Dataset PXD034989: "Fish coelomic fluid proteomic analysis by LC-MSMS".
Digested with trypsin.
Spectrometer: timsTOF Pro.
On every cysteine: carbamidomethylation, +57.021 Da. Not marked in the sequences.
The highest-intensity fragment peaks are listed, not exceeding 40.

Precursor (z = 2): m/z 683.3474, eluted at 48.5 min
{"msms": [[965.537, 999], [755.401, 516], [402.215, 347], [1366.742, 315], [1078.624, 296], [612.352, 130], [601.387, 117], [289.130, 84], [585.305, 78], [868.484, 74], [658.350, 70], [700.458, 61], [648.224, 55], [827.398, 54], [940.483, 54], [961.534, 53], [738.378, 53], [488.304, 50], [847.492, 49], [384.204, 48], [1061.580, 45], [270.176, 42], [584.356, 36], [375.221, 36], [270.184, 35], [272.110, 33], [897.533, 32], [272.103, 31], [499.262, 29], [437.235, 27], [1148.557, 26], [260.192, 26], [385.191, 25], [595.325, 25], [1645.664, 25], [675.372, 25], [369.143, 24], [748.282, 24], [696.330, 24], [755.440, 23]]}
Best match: ESSTNM(ox)VILDIK
Certainty: fairly confident
Cleavages seen: 7 of 11
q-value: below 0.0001
Neutral mass: 1364.680 Da
Order not shown by the fragments: E1-T4, I11-K12
Peaks accounted for:
260.192 → y2
375.221 → y3
488.304 → y4
584.356 → y5-NH3
601.387 → y5
648.224 → b6-H2O
700.458 → y6
748.282 → b7-NH3
847.492 → y7
897.533 → y8-CH4SO
961.534 → y8
Further peaks fit a co-eluting peptide: CKLPLPPLEGSR (2+, m/z 683.88): b2 289.130, b3 402.215, b5 612.352, y6 658.350, y7 755.401, y8 868.484, y9 965.537, y10 1078.624